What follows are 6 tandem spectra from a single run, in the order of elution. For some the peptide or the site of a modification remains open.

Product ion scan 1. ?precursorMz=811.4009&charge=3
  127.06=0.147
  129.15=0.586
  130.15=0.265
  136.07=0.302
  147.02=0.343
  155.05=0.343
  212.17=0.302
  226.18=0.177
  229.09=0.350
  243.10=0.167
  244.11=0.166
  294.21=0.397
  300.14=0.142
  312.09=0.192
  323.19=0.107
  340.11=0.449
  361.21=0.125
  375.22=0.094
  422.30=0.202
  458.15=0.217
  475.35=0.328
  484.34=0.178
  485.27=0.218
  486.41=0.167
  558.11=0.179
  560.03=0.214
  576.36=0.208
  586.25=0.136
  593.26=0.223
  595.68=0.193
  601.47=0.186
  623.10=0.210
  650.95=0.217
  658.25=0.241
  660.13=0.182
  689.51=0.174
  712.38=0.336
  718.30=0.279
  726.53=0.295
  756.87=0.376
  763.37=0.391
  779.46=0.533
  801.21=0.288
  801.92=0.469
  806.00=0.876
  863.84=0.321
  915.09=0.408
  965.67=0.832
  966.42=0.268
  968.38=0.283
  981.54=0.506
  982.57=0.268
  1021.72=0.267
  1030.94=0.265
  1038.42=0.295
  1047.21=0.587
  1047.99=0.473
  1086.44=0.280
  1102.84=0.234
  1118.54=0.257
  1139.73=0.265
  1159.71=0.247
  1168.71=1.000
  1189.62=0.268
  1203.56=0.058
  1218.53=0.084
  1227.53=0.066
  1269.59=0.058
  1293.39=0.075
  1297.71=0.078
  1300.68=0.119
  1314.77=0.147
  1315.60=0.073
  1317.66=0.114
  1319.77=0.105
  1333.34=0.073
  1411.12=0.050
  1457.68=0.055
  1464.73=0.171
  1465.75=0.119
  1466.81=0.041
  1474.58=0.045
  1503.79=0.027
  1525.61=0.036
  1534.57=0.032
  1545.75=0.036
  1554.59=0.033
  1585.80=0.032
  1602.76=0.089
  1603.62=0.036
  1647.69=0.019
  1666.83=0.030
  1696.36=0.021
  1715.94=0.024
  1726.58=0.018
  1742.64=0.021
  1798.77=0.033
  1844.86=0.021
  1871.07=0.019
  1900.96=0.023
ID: PGGQYTNLHFQAHSMGLGNKFK
Confidence: confident
Also possible: -
Share of listed intensity explained: 49%
Measured neutral mass: 2431.181 Da
Peak annotations: a(2) (127.06); y(1)-H2O (129.15); Y immonium (136.07); y(1) (147.02); b(2) (155.05); b(3) (212.17); y(2) (294.21); b(4)-NH3 (323.19); b(4) (340.11); y(3) (422.30); b(10)++ (558.11); y(10)++ (560.03); b(6)-H2O or y(11)-H2O++ (586.25); y(5) (593.26); y(11)++ (595.68); b(12)++ (658.25); b(7) (718.30); b(13)++ (726.53); y(7) (763.37); y(21)+++ (779.46); y(14)++ (801.21); b(16)++ (863.84); y(16)++ (915.09); y(17)++ (965.67); b(9) (968.38); y(9) (981.54); y(9) iso1 (982.57); y(18)++ (1047.21); y(10) (1118.54); y(20)++ (1139.73); y(11) (1189.62); y(12) (1317.66); y(13) (1464.73); y(13) iso1 (1465.75)

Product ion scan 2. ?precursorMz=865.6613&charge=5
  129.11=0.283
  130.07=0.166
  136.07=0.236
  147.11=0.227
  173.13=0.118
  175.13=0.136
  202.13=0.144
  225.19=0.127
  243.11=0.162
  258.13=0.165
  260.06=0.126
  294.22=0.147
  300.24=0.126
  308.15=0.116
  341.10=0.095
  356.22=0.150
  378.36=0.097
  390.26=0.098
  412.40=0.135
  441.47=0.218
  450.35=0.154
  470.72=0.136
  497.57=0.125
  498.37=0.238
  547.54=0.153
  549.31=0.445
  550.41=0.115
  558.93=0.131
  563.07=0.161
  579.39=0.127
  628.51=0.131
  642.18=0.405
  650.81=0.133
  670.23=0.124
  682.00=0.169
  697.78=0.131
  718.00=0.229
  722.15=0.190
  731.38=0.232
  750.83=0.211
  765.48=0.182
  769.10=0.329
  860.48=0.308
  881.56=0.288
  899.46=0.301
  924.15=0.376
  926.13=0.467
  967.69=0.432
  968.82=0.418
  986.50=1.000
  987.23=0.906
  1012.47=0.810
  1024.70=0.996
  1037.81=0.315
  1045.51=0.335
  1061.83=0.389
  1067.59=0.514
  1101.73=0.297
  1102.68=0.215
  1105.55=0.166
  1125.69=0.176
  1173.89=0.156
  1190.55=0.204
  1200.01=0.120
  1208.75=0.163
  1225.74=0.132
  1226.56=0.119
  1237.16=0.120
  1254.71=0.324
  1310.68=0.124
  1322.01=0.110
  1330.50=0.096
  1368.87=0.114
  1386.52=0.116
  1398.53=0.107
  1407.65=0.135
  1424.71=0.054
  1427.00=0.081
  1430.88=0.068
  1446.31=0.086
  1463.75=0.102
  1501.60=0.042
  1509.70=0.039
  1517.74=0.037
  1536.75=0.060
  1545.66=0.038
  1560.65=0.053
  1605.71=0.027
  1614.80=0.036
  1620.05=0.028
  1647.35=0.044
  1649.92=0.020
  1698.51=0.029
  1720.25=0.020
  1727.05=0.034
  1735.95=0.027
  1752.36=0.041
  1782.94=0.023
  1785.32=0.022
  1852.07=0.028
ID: AIIGDSYSEVSIAVARLLNTQLIPLVSHSSSAEILSDKFR and an aluminium ion in place of three protons (+23.958 Da), position not fixed by the fragments
Confidence: possible
Also possible: -
Measured neutral mass: 4323.270 Da
Peak annotations: Y immonium (136.07); y(1) (175.13); y(3) (450.35); y(13)++ (750.83); y(6) (765.48); y(23)+++ or y(7)-H2O (860.48); b(19)++ (987.23); b(20)++ (1037.81); b(21)++ (1101.73); y(25)++ (1424.71); y(27)++ (1509.70); y(28)++ (1545.66); b(16)-H2O (1614.80); b(32)++ (1647.35); y(16)-NH3 (1782.94)

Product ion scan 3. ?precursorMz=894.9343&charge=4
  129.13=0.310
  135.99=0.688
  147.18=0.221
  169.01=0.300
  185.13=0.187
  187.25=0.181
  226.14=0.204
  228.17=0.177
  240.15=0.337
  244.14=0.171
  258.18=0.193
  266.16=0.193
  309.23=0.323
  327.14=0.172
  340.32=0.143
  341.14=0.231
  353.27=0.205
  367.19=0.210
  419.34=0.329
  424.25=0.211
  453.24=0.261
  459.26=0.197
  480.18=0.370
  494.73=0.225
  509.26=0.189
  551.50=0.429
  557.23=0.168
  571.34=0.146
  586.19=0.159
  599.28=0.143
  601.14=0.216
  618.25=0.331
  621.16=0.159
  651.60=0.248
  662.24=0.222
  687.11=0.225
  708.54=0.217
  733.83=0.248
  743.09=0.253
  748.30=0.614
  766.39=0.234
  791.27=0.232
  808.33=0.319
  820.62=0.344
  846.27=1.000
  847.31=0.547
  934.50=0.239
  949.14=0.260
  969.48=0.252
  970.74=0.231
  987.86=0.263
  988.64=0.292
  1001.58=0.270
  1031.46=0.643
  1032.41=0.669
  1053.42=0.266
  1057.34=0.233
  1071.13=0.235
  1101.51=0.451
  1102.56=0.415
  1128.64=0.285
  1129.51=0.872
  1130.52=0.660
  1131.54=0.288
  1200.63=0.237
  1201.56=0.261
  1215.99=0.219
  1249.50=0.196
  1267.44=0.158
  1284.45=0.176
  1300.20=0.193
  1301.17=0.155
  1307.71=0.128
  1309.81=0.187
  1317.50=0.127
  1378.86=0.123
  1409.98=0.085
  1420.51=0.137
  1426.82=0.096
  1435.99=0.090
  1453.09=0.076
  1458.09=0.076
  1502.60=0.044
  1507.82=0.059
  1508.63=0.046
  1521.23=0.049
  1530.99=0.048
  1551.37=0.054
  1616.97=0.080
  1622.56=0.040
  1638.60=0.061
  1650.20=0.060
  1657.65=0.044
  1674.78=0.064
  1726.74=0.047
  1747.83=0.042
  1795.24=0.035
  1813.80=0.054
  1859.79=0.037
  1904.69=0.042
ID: ASHALPQDPAIVQSSLGSAPAASYQPSVPYS[+79.9663]PFR
Confidence: confident
Also possible: -
Share of listed intensity explained: 46%
Measured neutral mass: 3575.708 Da
Peak annotations: Y immonium (135.99); b(7)++ (353.27); b(4) (367.19); y(3) (419.34); b(9)++ (459.26); b(5) (480.18); b(10)++ (494.73); b(11)++ (551.50); y(4) (586.19); b(12)++ (601.14); b(14)++ (708.54); y(6)-H3PO4 (748.30); b(16)++ (808.33); b(8) (820.62); y(6) (846.27); y(6) iso1 (847.31); y(8)-H3PO4 (934.50); b(10) (988.64); y(9)-H3PO4 (1031.46); y(8) (1032.41); b(11) (1101.51); y(9) (1129.51); y(9) iso1 (1130.52); b(12) (1200.63); b(27)-H2O++ (1307.71); y(11) (1420.51); b(15) (1502.60); y(12) (1507.82); y(12) iso1 (1508.63); b(31)-H3PO4++ (1530.99); b(19)-NH3 (1813.80); y(17) (1904.69)

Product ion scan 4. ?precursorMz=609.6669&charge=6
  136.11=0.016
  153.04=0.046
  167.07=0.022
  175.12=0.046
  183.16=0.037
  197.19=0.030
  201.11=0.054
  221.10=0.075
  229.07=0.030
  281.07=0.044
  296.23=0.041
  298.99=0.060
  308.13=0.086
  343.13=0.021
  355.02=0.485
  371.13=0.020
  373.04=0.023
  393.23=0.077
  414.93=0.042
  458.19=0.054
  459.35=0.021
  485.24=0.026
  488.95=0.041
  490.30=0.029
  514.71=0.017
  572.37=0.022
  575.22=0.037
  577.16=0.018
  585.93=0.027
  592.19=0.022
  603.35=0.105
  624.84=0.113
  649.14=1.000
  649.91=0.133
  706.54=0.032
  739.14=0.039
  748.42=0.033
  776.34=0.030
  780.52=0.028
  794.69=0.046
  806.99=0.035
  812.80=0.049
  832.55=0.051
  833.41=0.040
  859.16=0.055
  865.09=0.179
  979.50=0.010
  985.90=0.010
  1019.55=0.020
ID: SLSPTYIELM[+15.9949]RPVSELIRPRSKPAEVREPER picked at isotope +1
Confidence: likely
Also possible: -
Measured neutral mass: 3651.958 Da (M+1 peak)
Peak annotations: Y immonium (136.11); y(1) (175.12); b(2)-H2O (183.16); y(6)++ (393.23); b(6) (649.14)

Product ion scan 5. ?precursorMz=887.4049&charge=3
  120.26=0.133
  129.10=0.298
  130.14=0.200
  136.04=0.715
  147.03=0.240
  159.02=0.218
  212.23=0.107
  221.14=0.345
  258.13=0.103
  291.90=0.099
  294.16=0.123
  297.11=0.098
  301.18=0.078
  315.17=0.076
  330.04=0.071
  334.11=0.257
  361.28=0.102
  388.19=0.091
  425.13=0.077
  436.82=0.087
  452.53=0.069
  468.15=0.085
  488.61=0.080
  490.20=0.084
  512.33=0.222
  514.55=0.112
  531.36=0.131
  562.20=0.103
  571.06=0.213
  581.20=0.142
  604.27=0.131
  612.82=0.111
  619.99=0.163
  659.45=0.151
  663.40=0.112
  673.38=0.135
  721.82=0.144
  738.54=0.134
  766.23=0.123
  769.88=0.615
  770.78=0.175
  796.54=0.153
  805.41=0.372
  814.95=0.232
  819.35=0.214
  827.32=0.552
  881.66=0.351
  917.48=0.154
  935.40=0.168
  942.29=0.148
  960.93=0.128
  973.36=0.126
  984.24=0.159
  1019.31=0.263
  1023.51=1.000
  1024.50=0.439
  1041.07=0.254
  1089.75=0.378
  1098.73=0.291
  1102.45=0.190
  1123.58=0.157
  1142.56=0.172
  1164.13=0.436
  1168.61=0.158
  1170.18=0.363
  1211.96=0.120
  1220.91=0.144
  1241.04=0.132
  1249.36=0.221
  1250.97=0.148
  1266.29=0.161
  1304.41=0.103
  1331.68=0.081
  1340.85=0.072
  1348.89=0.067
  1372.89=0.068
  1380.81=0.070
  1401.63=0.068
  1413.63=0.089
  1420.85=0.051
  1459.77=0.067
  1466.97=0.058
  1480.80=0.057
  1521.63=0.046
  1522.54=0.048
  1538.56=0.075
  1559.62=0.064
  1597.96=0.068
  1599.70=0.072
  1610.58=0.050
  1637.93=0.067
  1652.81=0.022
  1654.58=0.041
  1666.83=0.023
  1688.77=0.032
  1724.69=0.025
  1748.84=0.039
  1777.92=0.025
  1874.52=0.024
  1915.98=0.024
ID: no peptide assigned
Measured neutral mass: 2659.193 Da

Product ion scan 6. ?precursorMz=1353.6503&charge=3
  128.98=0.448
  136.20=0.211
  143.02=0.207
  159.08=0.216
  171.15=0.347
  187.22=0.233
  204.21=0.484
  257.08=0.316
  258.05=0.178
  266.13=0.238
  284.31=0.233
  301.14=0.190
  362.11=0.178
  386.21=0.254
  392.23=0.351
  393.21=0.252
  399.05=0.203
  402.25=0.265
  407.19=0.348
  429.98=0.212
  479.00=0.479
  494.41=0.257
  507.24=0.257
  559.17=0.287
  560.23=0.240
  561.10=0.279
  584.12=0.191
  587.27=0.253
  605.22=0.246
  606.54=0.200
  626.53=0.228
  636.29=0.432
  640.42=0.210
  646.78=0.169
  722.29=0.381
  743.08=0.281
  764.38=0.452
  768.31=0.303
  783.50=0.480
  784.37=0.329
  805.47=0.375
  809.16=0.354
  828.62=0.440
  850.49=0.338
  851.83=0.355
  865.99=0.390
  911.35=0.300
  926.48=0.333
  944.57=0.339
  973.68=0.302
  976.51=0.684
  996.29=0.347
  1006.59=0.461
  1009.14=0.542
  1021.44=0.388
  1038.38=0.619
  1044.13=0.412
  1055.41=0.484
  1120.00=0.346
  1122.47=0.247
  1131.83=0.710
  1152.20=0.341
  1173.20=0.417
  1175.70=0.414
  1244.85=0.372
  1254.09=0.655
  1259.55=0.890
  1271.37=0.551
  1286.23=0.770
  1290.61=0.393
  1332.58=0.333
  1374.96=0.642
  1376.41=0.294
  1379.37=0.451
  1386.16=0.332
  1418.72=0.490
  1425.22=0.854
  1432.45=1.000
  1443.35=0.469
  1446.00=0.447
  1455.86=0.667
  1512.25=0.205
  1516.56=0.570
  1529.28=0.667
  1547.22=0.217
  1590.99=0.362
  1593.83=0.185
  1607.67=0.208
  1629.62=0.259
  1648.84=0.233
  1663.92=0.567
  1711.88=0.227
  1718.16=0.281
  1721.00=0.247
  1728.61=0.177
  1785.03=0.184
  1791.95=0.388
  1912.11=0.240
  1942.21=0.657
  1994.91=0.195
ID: GKVTCKVSTPDGAELDVDVVENQDGTFDIYYTAPEPGK picked at isotope +1
Confidence: unlikely
Also possible: -
Measured neutral mass: 4057.929 Da (M+1 peak)
Peak annotations: Y immonium (136.20); b(3)++ (143.02); y(2)-NH3 (187.22); y(2) (204.21); a(3) (257.08); y(3)-NH3 (284.31); y(3) (301.14); b(4) (386.21); b(8)++ (402.25); b(11)++ (559.17); b(12)++ (587.27); y(20)++ (1122.47); y(26)++ (1443.35); y(28)++ (1529.28)

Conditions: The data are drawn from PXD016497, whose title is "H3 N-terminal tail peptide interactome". The sample derives from Xenopus laevis. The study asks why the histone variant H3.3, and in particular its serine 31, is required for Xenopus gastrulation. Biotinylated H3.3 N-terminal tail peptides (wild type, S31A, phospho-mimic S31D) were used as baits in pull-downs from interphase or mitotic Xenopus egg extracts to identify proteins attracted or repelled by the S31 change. Sample conditions: material: egg extract; extract: biotinylated H3.3 N-terminal tail peptide pull-down, streptavidin beads. Digestion: trypsin. Tandem mass spectra were obtained on Orbitrap Fusion by means of HCD fragmentation. Fragment tolerance: 0.5 m/z.